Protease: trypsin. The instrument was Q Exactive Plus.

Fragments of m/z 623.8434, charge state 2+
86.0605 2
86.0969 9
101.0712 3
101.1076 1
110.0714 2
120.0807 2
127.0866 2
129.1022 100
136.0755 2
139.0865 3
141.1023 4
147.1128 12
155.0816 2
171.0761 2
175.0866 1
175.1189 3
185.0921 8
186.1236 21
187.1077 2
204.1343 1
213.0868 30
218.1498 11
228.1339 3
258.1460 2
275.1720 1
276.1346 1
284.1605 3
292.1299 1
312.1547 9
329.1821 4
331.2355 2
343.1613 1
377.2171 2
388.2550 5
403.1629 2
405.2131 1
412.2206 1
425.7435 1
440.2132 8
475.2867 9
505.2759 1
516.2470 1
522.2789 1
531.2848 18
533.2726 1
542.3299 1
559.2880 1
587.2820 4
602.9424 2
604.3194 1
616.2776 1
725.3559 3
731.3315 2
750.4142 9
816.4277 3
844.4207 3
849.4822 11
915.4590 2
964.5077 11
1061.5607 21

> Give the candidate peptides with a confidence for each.
GKPDVQFSGLAK
How sure: 99%

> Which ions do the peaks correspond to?
86.0969: Imm-L/I
101.0712: Imm-Q
101.1076: Imm-K
120.0807: Imm-F
129.1022: y1-H2O+
147.1128: y1+
186.1236: b2+
218.1498: y2+
258.1460: int. SGL
292.1299: int. FSG
312.1547: int. PDV
329.1821: int. SGLA
331.2355: y3+
343.1613: int. DVQ
388.2550: y4+
405.2131: int. FSGL
440.2132: int. PDVQ
475.2867: y5+
522.2789: y10-H2O++
531.2848: y10++
587.2820: int. PDVQF
750.4142: y7+
849.4822: y8+
964.5077: y9+
1061.5607: y10+

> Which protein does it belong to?
Filamin A (FLNA, A0A8C0TBZ3), residues 905 to 916; the same sequence is also encoded elsewhere (other genes: 3).

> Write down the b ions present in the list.
b2.

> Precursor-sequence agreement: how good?
We calculate m/z 623.8431, so the error is +0.4 ppm.

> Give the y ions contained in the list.
y1, y2, y3, y4, y5, y7, y8, y9 and y10.